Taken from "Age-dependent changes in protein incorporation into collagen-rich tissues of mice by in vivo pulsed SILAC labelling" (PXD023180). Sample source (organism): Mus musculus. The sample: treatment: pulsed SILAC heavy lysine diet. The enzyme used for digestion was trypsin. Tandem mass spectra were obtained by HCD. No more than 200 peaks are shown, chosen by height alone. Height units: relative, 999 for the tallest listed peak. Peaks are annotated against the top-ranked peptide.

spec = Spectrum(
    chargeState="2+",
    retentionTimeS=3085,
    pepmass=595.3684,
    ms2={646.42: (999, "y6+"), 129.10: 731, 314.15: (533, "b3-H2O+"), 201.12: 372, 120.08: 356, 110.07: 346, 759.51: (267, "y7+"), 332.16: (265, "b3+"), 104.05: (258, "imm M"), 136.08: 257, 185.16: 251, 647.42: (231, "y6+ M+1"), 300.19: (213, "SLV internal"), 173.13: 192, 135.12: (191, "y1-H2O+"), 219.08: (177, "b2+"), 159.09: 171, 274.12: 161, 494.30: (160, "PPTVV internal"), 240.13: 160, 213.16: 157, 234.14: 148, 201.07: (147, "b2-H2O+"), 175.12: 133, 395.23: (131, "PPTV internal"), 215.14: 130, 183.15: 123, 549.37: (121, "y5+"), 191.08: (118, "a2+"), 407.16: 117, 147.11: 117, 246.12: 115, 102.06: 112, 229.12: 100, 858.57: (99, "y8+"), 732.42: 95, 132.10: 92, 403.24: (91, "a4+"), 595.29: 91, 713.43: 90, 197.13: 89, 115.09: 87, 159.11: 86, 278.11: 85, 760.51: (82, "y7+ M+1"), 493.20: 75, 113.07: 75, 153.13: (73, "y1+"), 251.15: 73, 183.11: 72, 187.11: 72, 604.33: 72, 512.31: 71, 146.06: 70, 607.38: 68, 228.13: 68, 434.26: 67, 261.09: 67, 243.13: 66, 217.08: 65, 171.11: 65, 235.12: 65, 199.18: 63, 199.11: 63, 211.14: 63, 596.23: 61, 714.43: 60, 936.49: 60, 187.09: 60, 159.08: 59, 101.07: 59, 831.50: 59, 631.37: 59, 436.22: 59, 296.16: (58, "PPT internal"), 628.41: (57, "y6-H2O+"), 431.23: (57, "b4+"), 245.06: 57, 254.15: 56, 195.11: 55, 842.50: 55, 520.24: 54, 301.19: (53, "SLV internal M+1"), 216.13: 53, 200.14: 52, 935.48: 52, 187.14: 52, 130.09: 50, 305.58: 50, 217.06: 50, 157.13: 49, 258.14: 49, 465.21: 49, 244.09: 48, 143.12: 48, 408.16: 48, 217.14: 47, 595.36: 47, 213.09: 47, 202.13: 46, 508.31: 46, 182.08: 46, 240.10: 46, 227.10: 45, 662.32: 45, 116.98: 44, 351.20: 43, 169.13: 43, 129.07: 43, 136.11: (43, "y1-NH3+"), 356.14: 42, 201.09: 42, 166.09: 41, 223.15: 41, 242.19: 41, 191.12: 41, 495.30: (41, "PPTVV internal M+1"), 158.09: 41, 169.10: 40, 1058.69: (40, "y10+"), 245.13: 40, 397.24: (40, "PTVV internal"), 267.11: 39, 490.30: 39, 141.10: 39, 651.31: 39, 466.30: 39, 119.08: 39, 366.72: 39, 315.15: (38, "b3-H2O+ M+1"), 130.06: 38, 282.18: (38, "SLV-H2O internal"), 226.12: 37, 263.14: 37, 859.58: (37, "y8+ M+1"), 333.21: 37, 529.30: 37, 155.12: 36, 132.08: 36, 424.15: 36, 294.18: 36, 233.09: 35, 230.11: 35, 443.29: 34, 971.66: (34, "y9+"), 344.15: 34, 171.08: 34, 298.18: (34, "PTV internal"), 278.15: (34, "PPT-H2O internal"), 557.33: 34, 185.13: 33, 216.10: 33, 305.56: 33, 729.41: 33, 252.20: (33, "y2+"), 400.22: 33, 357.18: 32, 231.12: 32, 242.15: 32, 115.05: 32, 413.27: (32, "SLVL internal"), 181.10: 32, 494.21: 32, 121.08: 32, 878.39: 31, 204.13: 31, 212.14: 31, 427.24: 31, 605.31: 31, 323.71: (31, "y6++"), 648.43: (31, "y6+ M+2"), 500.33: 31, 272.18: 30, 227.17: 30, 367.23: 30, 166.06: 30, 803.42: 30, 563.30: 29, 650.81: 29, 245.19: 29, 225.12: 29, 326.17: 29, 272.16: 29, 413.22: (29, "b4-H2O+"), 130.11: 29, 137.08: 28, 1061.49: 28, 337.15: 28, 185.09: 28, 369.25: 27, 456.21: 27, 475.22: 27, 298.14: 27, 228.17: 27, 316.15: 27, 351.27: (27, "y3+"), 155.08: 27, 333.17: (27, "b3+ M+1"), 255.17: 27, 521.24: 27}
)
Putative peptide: MSLVLPPTVVK[Label:13C(6)] (99%)
Modifications: a heavy SILAC label on K11; Theoretical neutral mass: 1188.7247 Da; Precursor mass error: -2.1 ppm; Observed mass: 1188.722 Da; Stretches of unproven order: P7-T8